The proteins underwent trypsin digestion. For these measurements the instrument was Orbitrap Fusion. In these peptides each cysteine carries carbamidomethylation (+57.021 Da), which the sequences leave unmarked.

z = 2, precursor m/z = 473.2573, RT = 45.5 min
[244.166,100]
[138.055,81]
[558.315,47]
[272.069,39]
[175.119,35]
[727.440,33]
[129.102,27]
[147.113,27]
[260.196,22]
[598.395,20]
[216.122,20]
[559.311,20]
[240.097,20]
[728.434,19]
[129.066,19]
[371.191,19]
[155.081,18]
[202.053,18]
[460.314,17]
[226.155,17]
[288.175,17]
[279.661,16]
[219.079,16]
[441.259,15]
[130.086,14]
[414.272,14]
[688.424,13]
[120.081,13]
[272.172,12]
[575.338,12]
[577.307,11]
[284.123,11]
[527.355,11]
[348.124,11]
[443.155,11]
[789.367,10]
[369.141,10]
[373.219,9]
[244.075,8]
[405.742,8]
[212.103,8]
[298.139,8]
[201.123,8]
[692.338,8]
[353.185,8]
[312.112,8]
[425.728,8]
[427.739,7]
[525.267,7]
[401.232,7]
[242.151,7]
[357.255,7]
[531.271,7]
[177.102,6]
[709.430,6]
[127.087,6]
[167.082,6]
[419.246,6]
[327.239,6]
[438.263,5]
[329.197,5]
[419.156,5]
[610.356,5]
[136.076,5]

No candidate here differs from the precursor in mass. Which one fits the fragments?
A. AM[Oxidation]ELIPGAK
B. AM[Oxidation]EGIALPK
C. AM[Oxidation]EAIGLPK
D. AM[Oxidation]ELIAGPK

Answer C: AM[Oxidation]EAIGLPK. Matched b and y ion counts: 5 for A, 7 for B, 10 for C and 6 for D.

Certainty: high, 99%
Fragment ions: 129.10 (y1-H2O), 130.09 (y1-NH3), 147.11 (y1), 155.08 (b2-CH4SO), 219.08 (b2), 226.16 (y2-H2O), 242.15 (internal AIG), 244.17 (y2), 284.12 (b3-CH4SO), 348.12 (b3), 357.26 (y3), 371.19 (internal EAIG), 414.27 (y4), 419.16 (b4), 441.26 (p-CH4SO++), 525.27 (b6-CH4SO), 527.36 (y5), 598.40 (y6), 709.43 (y7-H2O), 727.44 (y7)